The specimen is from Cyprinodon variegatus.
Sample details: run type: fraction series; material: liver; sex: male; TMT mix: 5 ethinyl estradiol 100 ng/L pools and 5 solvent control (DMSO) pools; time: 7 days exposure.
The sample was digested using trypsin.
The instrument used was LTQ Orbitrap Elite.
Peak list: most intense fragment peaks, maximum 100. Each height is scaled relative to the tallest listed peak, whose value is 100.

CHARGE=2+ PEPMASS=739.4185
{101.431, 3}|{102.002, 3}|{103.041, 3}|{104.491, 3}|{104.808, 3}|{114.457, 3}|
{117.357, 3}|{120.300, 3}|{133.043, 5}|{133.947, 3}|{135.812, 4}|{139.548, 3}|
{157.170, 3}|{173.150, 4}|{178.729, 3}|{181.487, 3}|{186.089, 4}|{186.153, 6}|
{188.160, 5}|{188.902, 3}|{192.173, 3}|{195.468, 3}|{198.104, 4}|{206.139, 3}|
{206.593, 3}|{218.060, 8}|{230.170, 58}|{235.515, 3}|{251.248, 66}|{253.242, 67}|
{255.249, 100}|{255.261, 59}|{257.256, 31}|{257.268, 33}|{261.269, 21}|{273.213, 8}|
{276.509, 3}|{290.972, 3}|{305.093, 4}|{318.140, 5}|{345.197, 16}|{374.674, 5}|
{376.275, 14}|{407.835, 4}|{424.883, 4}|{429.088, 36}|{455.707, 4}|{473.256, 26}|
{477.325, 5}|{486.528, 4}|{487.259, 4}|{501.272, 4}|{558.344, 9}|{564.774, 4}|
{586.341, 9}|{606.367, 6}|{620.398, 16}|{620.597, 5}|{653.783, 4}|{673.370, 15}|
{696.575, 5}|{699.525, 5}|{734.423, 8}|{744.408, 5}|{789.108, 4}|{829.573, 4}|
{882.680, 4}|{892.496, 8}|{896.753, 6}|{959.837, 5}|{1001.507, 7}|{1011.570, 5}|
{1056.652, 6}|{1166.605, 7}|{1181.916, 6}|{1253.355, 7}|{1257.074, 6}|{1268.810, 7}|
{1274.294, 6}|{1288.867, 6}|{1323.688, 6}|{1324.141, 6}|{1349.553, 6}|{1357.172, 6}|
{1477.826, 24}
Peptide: [TMT6plex]-DQLSAQETK[TMT6plex]
Estimated probability: 0.90
Chemical formula: C57[13C]8H110N14[15N]2O22; Mass error: +2.4 ppm; Explained intensity: 23%; Bond coverage: 8 of 8; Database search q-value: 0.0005; Observed mass: 1476.822 Da
Peak labels:
mz,ion
376.28,y1
477.33,y2
606.37,y3
734.42,y4
892.50,y6
345.20,b1
473.26,b2
586.34,b3
673.37,b4
744.41,b5
1001.51,b7
558.34,a3
1477.83,prec
230.17,tag ion